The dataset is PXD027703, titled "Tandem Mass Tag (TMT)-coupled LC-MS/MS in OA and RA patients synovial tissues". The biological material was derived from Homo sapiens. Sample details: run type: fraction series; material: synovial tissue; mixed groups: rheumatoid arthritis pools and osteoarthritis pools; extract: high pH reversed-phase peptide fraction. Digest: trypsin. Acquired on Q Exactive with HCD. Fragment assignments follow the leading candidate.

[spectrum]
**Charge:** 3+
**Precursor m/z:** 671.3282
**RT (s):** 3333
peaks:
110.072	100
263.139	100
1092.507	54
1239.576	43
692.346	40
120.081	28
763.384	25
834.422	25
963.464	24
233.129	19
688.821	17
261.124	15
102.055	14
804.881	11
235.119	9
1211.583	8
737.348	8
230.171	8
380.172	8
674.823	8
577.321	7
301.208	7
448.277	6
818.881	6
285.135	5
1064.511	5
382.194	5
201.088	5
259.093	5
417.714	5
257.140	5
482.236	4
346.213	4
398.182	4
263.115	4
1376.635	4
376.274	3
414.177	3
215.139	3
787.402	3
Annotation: {"263.14": "y2+ +PF", "301.21": "b1+ +(+229.16)-A", "448.28": "b2+ +F", "577.32": "b3+ +E", "692.35": "b4+ +D", "763.38": "b5+ +A", "834.42": "b6+ +A", "963.46": "b7+ +E", "1092.51": "b8+ +E", "1239.58": "b9+ +F", "1376.64": "b10+ +H", "688.82": "b10++", "737.35": "b11++ +P", "818.88": "b12++ +Y", "1064.51": "a8+", "1211.58": "a9+", "201.09": "internal-AE", "233.13": "internal-PY-CO", "235.12": "internal-HP", "257.14": "internal-FH-CO", "259.09": "internal-EE", "261.12": "internal-PY", "285.14": "internal-FH", "398.18": "internal-HPY", "414.18": "internal-EFH", "102.06": "imm. E", "110.07": "imm. H", "120.08": "imm. F", "230.17": "cleaved tag"}
Leading candidate: (+229.16)-AFEDAAEEFHPYIPF, probability 0.99
Modified residues: a TMT 6/10/11-plex tag on the N-terminus
Calculated mass: 2010.9566 Da
Matched intensity: 91%
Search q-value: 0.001
From protein: Calsequestrin-1 (CASQ1, P31415)
Protein positions: 196-210
Protein's organism: Homo sapiens
Measured neutral mass: 2010.963 Da
Peptide ends: one end was not made by the enzyme